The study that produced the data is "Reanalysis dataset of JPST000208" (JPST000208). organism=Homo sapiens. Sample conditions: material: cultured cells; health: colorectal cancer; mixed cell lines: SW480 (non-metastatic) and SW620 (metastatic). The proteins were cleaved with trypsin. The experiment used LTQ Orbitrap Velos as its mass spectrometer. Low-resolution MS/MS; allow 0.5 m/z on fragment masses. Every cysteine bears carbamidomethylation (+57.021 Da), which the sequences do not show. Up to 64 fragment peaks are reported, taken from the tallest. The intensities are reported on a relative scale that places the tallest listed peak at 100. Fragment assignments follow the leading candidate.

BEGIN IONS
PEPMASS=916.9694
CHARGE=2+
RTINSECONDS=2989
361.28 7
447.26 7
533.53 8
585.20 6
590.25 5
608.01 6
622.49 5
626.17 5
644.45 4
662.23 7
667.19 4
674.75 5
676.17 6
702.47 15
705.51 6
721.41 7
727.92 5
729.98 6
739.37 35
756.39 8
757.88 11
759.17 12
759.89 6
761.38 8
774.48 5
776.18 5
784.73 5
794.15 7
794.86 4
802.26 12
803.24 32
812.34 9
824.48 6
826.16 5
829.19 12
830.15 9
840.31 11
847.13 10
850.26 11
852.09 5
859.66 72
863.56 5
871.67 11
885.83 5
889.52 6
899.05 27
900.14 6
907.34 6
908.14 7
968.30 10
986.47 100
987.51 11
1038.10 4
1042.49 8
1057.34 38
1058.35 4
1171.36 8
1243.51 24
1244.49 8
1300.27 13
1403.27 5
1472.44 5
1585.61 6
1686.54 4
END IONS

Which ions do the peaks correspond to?
* 361.28 = y3
* 590.25 = b5
* 662.23 = y6
* 702.47 = y12 2+
* 757.88 = b6-H2O
* 759.17 = b6-NH3
* 761.38 = y7
* 776.18 = b6
* 803.24 = y14 2+
* 829.19 = b7-H2O
* 847.13 = b7
* 850.26 = y15-H2O 2+
* 859.66 = y15 2+
* 889.52 = y8
* 968.30 = y9-H2O
* 986.47 = y9
* 987.51 = y9 isotope
* 1057.34 = y10
* 1058.35 = y10 isotope
* 1171.36 = b10
* 1243.51 = y11
* 1244.49 = y11 isotope
* 1300.27 = b11
* 1472.44 = b13
* 1585.61 = b14
* 1686.54 = b15

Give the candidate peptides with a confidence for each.
DISNCWAPKVETAITK, 99%

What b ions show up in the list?
b5, b6, b7, b10, b11, b13, b14 and b15.